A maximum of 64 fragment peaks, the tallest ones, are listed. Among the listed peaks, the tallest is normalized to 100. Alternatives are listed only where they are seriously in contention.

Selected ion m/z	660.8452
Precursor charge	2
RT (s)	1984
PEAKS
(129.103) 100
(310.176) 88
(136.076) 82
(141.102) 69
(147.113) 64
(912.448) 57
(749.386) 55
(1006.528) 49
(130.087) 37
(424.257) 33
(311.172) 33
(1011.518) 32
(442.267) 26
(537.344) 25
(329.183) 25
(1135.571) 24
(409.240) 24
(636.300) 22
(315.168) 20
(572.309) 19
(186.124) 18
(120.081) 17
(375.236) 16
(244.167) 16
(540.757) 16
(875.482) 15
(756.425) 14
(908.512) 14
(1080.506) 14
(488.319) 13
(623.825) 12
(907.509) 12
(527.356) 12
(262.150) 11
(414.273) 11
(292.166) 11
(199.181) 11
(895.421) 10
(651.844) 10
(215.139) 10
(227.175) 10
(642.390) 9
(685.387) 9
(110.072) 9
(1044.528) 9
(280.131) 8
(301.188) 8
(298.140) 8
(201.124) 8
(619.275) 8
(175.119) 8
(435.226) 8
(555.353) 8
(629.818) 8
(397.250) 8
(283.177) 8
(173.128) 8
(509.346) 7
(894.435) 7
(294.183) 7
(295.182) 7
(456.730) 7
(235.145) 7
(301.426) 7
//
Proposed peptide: K[Carbamidomethyl]ESYAIYVYK (confidence 70%); [Carbamidomethyl]-KESYAIYVYK (confidence 15%)
Fragment annotation, taking the likeliest candidate: {"y1-H2O": 129.103, "y1-NH3": 130.087, "Imm-Y": 136.076, "y1": 147.113, "y2-H2O": 292.166, "b2-NH3": 298.140, "y2": 310.176, "b2": 315.168, "y3": 409.240, "int(SYAI)": 435.226, "b7++": 456.730, "y4": 572.309, "b5-NH3": 619.275, "b5": 636.300, "prec-H2O++": 651.844, "y5": 685.387, "b6": 749.386, "y6": 756.425, "b7-H2O": 894.435, "b7-NH3": 895.421, "b7": 912.448, "y8": 1006.528, "b8": 1011.518, "y9": 1135.571}

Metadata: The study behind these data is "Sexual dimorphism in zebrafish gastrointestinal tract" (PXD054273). The sample was prepared from Danio rerio. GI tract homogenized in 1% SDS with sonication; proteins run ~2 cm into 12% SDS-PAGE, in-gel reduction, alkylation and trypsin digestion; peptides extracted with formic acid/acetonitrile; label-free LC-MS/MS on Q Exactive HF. The sample: material: gastrointestinal tract. Proteins were digested with trypsin. Peptides were fragmented with HCD and the spectra were recorded on Q Exactive HF.